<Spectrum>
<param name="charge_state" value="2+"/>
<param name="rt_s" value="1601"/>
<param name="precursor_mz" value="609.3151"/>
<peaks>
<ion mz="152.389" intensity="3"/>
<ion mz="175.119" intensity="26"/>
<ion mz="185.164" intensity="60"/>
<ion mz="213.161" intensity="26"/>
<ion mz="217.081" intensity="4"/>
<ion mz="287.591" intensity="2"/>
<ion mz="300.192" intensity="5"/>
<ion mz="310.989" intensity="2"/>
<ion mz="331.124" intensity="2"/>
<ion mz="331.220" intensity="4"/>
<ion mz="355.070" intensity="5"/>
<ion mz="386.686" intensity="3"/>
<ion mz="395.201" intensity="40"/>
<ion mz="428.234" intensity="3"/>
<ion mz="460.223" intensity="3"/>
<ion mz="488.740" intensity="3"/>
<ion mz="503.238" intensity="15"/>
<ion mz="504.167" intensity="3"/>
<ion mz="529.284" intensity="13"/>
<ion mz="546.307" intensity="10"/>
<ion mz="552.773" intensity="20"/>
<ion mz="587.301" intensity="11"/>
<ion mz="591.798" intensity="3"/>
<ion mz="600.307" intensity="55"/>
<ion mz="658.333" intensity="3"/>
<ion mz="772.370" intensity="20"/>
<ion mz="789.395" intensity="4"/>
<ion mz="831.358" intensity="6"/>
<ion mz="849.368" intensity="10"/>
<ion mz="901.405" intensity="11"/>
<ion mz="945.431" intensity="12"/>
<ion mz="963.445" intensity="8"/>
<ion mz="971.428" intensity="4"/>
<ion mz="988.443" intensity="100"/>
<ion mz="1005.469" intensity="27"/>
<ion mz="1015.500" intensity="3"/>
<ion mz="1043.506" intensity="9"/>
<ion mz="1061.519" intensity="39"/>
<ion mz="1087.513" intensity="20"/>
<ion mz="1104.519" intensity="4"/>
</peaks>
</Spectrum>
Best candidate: IVSENETNRR
Estimated probability: 99%
Calculated monoisotopic mass: 1216.6160 Da
Explained intensity: 79%
Backbone bonds with an ion: 7 of 9
Observed mass: 1216.616 Da
Stretches of unproven order: N5-E6, T7-N8
What each peak is: 175.119 y1; 331.220 y2; 546.307 y4; 789.395 y6; 395.201 y6^2+; 1005.469 y8; 503.238 y8^2+; 552.773 y9^2+; 213.161 b2; 300.192 b3; 1043.506 b9; 428.234 y3-NH3; 529.284 y4-NH3; 772.370 y6-NH3; 386.686 y6-NH3^2+; 901.405 y7-NH3; 988.443 y8-NH3; 1087.513 y9-NH3; 185.164 a2; 600.307 parent-H2O^2+; 217.081 SE internal; 331.124 SEN internal

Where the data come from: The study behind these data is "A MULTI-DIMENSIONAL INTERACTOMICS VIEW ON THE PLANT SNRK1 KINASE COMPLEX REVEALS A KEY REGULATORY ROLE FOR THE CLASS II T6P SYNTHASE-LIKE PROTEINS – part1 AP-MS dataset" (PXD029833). Sample species: Arabidopsis thaliana. Digestion protease: trypsin.